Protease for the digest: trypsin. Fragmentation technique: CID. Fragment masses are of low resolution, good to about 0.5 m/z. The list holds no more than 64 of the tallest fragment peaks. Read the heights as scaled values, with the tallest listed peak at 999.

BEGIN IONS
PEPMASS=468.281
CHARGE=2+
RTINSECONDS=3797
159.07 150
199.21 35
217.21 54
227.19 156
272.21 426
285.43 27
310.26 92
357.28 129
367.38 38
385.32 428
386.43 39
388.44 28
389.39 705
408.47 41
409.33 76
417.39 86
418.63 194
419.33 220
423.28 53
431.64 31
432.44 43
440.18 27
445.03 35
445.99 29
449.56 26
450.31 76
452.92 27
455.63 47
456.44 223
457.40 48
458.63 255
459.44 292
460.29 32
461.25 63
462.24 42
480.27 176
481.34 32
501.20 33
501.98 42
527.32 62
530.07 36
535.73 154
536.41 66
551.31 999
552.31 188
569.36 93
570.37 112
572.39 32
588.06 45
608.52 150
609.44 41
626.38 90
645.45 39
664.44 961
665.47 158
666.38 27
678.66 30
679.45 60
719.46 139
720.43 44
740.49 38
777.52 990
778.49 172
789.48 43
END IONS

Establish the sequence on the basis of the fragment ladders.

With m/z 468.281 and charge 2+, the precursor has a neutral mass of 934.547 Da.

y series read C-terminus first; origin at water plus a proton (19.018):
y2 310.26: +291.24 = a gap (could be C(+57.02) + M, or K/Q + Y, in either order)
y3 409.33: +99.07 = V
y4 480.27: +70.94 = A
y5 551.31: +71.04 = A
y6 664.44: +113.13 = L/I
y7 777.52: +113.08 = L/I
MH+ - last y ion: 158.03 = a gap (could be A + S, or G + T, in either order)

b ladder as read from the N-terminus, with a proton (1.007) as the base:
b2 159.07: +158.06 = a gap (could be A + S, or G + T, in either order)
b3 272.21: +113.14 = L/I
b4 385.32: +113.11 = L/I
b5 456.44: +71.12 = A
b6 527.32: +70.88 = A
b7 626.38: +99.06 = V
b8 789.48: +163.10 = Y
Gap between the last b ion and the whole peptide (MH+, less water): 128.06 = K/Q

These singly charged ions give only part of the sequence: <gap 158.06>LLAAVY(K/Q). Each L may be isoleucine.

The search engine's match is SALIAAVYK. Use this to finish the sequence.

The gap of 158.06 is SA, calculated 158.069.
Total: 934.549 Da calculated, 934.547 Da from the precursor.

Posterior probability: 99%
Peak assignments: y5 551.31 | y7 777.52 | y6 664.44 | y7²⁺ 389.39 | b4 385.32 | b3 272.21 | p-H2O²⁺ 459.44 | b5 456.44 | y5 M+1 552.31 | y4 480.27 | y7 M+1 778.49 | y6 M+1 665.47 | b2 159.07 | a4 357.28 | y2 310.26 | b7 626.38 | y3 409.33 | b6 527.32 | b5 M+1 457.40 | b8 789.48 | b4 M+1 386.43 | y4 M+1 481.34